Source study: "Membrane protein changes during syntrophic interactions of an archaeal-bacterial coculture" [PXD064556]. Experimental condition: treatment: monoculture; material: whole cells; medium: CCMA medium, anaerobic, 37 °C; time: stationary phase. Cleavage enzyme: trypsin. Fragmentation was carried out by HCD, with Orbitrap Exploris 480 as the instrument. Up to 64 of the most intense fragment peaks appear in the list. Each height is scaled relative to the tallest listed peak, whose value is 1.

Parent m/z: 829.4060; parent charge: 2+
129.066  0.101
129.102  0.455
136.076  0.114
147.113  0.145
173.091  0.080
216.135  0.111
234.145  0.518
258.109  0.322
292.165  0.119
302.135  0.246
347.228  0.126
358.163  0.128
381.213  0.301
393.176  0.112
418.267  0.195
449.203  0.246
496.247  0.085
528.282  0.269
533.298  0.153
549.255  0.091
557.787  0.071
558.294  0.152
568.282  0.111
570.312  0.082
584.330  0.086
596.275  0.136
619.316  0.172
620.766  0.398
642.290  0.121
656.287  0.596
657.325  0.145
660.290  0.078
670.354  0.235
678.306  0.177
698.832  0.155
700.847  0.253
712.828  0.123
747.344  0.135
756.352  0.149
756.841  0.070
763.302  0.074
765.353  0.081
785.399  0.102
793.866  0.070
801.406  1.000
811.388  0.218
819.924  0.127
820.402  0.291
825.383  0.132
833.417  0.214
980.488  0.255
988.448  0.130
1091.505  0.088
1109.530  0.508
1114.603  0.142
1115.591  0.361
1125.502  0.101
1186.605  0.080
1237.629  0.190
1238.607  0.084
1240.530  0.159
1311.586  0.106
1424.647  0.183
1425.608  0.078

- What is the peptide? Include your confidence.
  AGEYKEFYHDAISK [highly likely, 90%]

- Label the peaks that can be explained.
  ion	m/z
b2	129.066
y1-18	129.102
imm(Y)	136.076
y1	147.113
y2-18	216.135
y2	234.145
b3	258.109
internal YK	292.165
y3	347.228
y4	418.267
y5	533.298
internal YKEF	568.282
y10^2	619.316
b10^2	620.766
b11^2	656.287
y6	670.354
b6	678.306
y11^2	700.847
b12^2	712.828
b13-18^2	747.344
b13^2	756.352
prec-18^2	820.402
b7	825.383
y7	833.417
y8	980.488
b8	988.448
y9-18	1091.505
y9	1109.530
b9	1125.502
y10	1237.629
b10	1240.530
b12	1424.647

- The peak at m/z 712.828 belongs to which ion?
  mz=712.828; ion=b12^2; description=the first 12 residues (AGEYKEFYHDAI), charge 2+

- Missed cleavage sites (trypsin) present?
  Cleavage did not occur after K5; the total is 1.